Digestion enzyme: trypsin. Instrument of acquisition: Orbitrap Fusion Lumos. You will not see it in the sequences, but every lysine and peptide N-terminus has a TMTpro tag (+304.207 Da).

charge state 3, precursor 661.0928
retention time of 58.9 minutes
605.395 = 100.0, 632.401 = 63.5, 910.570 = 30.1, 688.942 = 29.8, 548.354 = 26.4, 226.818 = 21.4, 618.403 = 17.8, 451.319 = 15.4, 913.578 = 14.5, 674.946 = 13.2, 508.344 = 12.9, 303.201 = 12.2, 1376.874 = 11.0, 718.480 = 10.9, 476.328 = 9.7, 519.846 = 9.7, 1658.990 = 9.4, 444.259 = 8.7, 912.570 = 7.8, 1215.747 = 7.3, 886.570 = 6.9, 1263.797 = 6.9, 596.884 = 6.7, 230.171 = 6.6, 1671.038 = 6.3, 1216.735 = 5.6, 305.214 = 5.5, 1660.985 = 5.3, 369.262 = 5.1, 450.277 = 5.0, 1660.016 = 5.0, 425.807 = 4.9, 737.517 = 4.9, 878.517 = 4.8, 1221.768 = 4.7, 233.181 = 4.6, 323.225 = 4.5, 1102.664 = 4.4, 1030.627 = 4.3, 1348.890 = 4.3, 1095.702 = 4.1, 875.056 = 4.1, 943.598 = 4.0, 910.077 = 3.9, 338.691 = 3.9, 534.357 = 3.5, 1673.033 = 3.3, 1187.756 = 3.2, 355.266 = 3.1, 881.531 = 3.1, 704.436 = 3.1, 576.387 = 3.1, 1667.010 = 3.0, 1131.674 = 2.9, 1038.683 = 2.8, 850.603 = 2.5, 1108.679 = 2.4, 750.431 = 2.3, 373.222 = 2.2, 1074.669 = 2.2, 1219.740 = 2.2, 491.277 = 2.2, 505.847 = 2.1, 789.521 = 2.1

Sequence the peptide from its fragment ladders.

The uncharged mass of the precursor at m/z 661.0928 (3+) is 1980.257 Da.

Beginning at water plus a proton (19.018), read the y ions from the C-terminus:
y1 451.319: +432.301 = K(+304.21)
y2 508.344: +57.025 = G
y3 605.395: +97.051 = P
y4 718.480: +113.085 = L/I
y5 789.521: +71.041 = A
y6 886.570: +97.049 = P
y7 943.598: +57.028 = G
y8 1030.627: +87.029 = S
y9 1131.674: +101.047 = T
Last y ion to whole peptide (MH+): 849.59 = possibly K(+304.21) + L/I, after taking off the terminal +304.21

b fragments, read from the N-terminus, starting with one proton (1.007):
b1 737.517: +736.510 = K(+304.21) with the terminal +304.21
b2 850.603: +113.086 = L/I
b4 1038.683: +188.080 = possibly G + M, or S + T
b5 1095.702: +57.019 = G
b7 1263.797: +168.095 = possibly A + P
b8 1376.874: +113.077 = L/I
Gap between the last b ion and the whole peptide (MH+, less water): 586.38 = a gap, left open

The peptide assignment is KLTSGPALPGK, for which the calculated mass is 1980.255 Da. Note that the steps do not separate L from I.

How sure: secure
Annotation: y3 (605.395); b7^2 (632.401); b8^2 (688.942); b5^2 (548.354); y1 (451.319); y2 (508.344); y3^2 (303.201); b8 (1376.874); y4 (718.480); b3^2 (476.328); b4^2 (519.846); y6 (886.570); b7 (1263.797); b6^2 (596.884); whole tag (305.214); b1^2 (369.262); b2^2 (425.807); b1 (737.517); y8 (1030.627); a8 (1348.890); b5 (1095.702); y7 (943.598); y9 (1131.674); b4 (1038.683); b2 (850.603); y5 (789.521)